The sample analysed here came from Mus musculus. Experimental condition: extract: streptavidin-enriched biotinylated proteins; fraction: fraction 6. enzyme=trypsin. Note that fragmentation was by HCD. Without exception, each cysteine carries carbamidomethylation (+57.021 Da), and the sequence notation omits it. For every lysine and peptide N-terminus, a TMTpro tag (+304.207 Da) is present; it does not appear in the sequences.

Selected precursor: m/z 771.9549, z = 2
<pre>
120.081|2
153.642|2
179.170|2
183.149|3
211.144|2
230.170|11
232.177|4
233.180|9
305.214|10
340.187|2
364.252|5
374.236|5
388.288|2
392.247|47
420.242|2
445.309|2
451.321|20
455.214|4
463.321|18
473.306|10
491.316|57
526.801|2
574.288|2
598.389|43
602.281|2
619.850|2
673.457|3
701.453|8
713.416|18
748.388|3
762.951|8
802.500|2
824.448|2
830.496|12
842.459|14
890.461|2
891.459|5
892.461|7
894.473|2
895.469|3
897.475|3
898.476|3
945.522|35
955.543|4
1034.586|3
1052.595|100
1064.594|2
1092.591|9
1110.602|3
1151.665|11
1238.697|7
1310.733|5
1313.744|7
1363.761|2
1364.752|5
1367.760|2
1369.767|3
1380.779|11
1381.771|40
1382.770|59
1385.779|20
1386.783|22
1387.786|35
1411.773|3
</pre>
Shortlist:
1. SVPLEDFK	0.99
Mods: only the fixed ones
Chemical formula: C59[13C]14H117N11[15N]4O20
Monoisotopic mass: 1541.8950 Da
Matched intensity: 61%
Cleavages seen: 7 of 7
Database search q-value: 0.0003
Source protein: 2-oxoglutarate dehydrogenase-like, mitochondrial (Ogdhl, E9Q7L0)
Organism: Mus musculus
Neutral mass: 1541.895 Da
Fragment matches:
<pre>
120.081|2 = F immonium
153.642|2 = n/a
179.170|2 = n/a
183.149|3 = int. PL-CO
211.144|2 = int. PL
230.170|11 = n/a
232.177|4 = n/a
233.180|9 = n/a
305.214|10 = intact tag
340.187|2 = int. PLE
364.252|5 = a1
374.236|5 = n/a
388.288|2 = n/a
392.247|47 = b1
420.242|2 = n/a
445.309|2 = n/a
451.321|20 = y1
455.214|4 = int. PLED
463.321|18 = a2
473.306|10 = b2-H2O
491.316|57 = b2
526.801|2 = y6^2
574.288|2 = n/a
598.389|43 = y2
602.281|2 = int. PLEDF
619.850|2 = n/a
673.457|3 = a4
701.453|8 = b4
713.416|18 = y3
748.388|3 = n/a
762.951|8 = prec-H2O^2
802.500|2 = a5
824.448|2 = y4-H2O
830.496|12 = b5
842.459|14 = y4
890.461|2 = n/a
891.459|5 = n/a
892.461|7 = n/a
894.473|2 = n/a
895.469|3 = n/a
897.475|3 = n/a
898.476|3 = n/a
945.522|35 = b6
955.543|4 = y5
1034.586|3 = y6-H2O
1052.595|100 = y6
1064.594|2 = a7
1092.591|9 = b7
1110.602|3 = n/a
1151.665|11 = y7
1238.697|7 = n/a
1310.733|5 = n/a
1313.744|7 = n/a
1363.761|2 = n/a
1364.752|5 = n/a
1367.760|2 = n/a
1369.767|3 = n/a
1380.779|11 = n/a
1381.771|40 = n/a
1382.770|59 = n/a
1385.779|20 = n/a
1386.783|22 = n/a
1387.786|35 = n/a
1411.773|3 = n/a
</pre>